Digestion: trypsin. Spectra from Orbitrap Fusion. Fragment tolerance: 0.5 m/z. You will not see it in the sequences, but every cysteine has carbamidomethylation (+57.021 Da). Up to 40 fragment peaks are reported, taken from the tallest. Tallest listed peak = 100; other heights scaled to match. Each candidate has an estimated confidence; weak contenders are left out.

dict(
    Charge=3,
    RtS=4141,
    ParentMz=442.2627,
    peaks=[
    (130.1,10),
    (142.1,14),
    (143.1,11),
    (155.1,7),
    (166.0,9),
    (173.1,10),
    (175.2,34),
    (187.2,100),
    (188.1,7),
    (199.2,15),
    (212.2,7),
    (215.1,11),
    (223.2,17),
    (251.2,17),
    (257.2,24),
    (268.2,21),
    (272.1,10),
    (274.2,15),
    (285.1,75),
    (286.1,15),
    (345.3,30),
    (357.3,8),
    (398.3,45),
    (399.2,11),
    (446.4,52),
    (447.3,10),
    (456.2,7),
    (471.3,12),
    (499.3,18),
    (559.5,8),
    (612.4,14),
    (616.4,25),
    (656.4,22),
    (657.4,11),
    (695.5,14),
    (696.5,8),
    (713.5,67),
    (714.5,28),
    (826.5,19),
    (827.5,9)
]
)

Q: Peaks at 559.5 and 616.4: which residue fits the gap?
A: The interval measures 56.9 and matches glycine (G), residue mass 57.0.

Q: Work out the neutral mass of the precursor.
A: By the relation M = (m/z − 1.00728) × 3, M is 1323.766 Da.

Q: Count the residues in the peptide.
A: Length: 12 residues.

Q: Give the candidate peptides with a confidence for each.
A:
* TIFHLPGLTAVR	secure, 99%

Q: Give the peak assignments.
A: y3^2+ = 173.1; y1 = 175.2; a2 = 187.2; b2 = 215.1; y2-NH3 = 257.2; y2 = 274.2; y3 = 345.3; y7^2+ = 357.3; y4 = 446.4; y4 13C = 447.3; a4 = 471.3; b4 = 499.3; y5 = 559.5; b5 or y11^2+ = 612.4; y6 = 616.4; y7-H2O = 695.5; y7-H2O 13C = 696.5; y7 = 713.5; y7 13C = 714.5; y8 = 826.5; y8 13C = 827.5

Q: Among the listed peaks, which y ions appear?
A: y1, y2, y3, y4, y5, y6, y7 and y8.